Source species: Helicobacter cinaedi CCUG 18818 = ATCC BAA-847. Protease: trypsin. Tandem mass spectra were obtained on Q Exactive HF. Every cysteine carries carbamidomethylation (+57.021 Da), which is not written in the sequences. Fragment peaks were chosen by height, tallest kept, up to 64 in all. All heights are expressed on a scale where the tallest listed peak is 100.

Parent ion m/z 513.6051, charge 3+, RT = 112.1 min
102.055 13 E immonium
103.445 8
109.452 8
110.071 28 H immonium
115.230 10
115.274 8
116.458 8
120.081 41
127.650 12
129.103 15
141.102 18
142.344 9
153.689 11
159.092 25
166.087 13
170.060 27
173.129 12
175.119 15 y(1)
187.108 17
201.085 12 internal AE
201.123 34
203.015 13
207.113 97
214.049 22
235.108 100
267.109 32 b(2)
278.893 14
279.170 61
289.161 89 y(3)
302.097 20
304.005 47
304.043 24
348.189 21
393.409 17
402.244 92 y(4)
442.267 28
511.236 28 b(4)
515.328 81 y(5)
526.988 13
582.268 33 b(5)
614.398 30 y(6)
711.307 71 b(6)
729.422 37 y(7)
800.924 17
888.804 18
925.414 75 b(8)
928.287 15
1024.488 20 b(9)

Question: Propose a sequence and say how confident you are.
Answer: HELMAEVDVLLGGR, 0.99

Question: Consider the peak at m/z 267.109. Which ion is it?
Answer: m/z 267.109 is identified as b(2), representing the first 2 residues (HE), charge 1+.

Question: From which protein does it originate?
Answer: ATP-dependent zinc metalloprotease FtsH (ftsH_2, A0AAI8ML69), residues 482 to 495.